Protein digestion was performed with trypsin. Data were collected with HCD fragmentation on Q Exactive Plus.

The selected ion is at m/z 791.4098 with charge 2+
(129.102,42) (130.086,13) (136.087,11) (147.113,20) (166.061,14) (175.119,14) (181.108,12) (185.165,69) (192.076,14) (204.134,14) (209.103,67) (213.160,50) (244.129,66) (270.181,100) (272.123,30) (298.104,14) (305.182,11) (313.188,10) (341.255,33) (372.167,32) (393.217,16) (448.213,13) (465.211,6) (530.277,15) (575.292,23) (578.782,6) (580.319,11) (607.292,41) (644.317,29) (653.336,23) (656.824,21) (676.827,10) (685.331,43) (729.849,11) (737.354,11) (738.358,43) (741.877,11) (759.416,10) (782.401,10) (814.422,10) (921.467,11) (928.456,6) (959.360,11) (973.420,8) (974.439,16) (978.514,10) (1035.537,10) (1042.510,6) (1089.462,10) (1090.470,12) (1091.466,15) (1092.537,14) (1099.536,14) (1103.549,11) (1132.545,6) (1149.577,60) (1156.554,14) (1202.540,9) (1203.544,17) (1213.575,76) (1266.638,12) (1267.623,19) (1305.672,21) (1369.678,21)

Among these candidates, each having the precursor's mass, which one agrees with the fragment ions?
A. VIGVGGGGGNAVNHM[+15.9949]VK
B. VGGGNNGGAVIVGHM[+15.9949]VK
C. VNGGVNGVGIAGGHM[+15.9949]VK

A fits best. Matched fragment ions of the b and y series: 18 for A, 4 for B and 5 for C.

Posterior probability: 0.99
What each peak is:
* 270.181 = b3
* 1213.575 = y13
* 185.165 = a2
* 1149.577 = y13-CH4SO
* 213.160 = b2
* 685.331 = y15++
* 129.102 = y1-H2O
* 607.292 = y13++
* 644.317 = y5
* 653.336 = y15-CH4SO++
* 575.292 = y13-CH4SO++
* 1369.678 = y15
* 1305.672 = y15-CH4SO
* 656.824 = y14++
* 147.113 = y1
* 393.217 = y3
* 530.277 = y4
* 1156.554 = y12
* 1099.536 = y11
* 130.086 = y1-NH3
* 741.877 = y16++
* 580.319 = y5-CH4SO
* 921.467 = b12-NH3
* 782.401 = prec-H2O++
* 814.422 = y7
* 1035.537 = y11-CH4SO
* 978.514 = y10-CH4SO
* 676.827 = y15-NH3++
* 759.416 = prec-CH4SO++
* 578.782 = y12++
* 928.456 = y8
* 1042.510 = y10